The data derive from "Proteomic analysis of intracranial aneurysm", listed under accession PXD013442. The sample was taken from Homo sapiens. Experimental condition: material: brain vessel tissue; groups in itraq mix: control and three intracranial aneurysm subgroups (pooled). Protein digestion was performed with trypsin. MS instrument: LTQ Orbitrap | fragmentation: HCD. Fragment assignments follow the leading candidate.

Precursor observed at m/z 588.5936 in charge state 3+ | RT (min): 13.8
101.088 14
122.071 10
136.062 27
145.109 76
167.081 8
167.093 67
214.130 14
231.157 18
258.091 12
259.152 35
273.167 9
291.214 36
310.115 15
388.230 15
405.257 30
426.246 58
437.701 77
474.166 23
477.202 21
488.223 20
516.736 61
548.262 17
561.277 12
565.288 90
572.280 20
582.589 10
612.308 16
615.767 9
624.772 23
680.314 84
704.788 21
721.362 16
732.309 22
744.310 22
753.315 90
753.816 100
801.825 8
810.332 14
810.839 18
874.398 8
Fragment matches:
* 291.214 = y1 +K(+144.10)
* 405.257 = y2 +N
* 565.288 = y3 +C(+57.02)
* 680.314 = y4 +D
* 874.398 = y5 +H(+57.02)
* 437.701 = y5++
* 488.223 = y6++ +T
* 516.736 = y7++ +G
* 624.772 = y9++ +TD
* 704.788 = y10++ +C(+57.02)
* 753.315 = y11++ +P
* 259.152 = b1 +(+144.10)-N
* 732.309 = b5
* 388.230 = y2-NH3
* 548.262 = y3-NH3
* 615.767 = y9-H2O++
* 744.310 = y11-H2O++
* 231.157 = a1
* 582.589 = p-H2O+++
* 258.091 = PC(+57.02) internal
* 310.115 = H(+57.02)D internal
* 474.166 = PC(+57.02)TD internal
* 145.109 = cleaved tag
* 753.816 = y11++ isotope
Interpretation: (+144.10)-NPC(+57.02)TDGTH(+57.02)DC(+57.02)NK(+144.10) (90%)
Monoisotopic mass: 1762.7607 Da; Precursor mass error: -1.0 ppm; Share of listed intensity explained: 73%; Protein match: Thrombospondin-1 (THBS1, P07996); Protein positions: 648-659; Species: Homo sapiens; Order not shown by the fragments: T4-D5